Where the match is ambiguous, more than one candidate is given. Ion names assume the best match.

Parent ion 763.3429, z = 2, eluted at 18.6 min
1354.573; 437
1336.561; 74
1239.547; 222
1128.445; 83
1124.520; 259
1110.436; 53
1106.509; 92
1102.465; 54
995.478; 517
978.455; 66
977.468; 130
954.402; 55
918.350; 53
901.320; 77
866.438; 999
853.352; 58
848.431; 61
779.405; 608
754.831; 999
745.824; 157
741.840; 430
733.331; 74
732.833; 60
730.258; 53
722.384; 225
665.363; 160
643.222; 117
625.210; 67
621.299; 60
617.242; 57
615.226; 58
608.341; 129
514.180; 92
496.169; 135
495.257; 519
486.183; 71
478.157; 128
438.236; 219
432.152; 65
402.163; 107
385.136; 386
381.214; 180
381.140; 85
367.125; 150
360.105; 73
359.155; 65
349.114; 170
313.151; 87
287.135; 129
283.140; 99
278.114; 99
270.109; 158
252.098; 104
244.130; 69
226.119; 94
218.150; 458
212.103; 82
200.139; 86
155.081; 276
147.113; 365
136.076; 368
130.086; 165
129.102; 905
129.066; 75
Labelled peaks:
- 147.113: y(1)
- 218.150: y(2)
- 381.214: y(3)
- 438.236: y(4)
- 495.257: y(5)
- 608.341: y(6)
- 665.363: y(7)
- 722.384: y(8)
- 779.405: y(9)
- 866.438: y(10)
- 995.478: y(11)
- 1124.520: y(12)
- 1239.547: y(13)
- 1354.573: y(14)
- 287.135: b(2)
- 402.163: b(3)
- 918.350: b(9)
- 129.102: y(1)-H2O
- 130.086: y(1)-NH3
- 200.139: y(2)-H2O
- 848.431: y(10)-H2O
- 977.468: y(11)-H2O
- 978.455: y(11)-NH3
- 1106.509: y(12)-H2O
- 1336.561: y(14)-H2O
- 270.109: b(2)-NH3
- 385.136: b(3)-NH3
- 514.180: b(4)-NH3
- 643.222: b(5)-NH3
- 730.258: b(6)-NH3
- 901.320: b(9)-NH3
- 1128.445: b(12)-NH3
- 754.831: p-NH3^2
- 278.114: GGY internal
- 360.105: DDE internal
- 136.076: immonium Y
Putative peptide: [+43.0058]-KDDEESGGGLGGYAK
Est. probability: 0.90
Mods: carbamylation on the N-terminus
Calculated mass: 1524.6692 Da
Precursor error: +1.3 ppm
Backbone bonds with an ion: 14 of 14
Observed mass: 1524.671 Da
Order not shown by the fragments: none

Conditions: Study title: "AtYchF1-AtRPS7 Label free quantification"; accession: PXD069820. The sample is from Arabidopsis thaliana. Conditions of this sample: material: whole seedlings; time: 11 days old. Protease used: trypsin. Acquisition details: instrument Orbitrap Fusion Lumos, fragmentation HCD.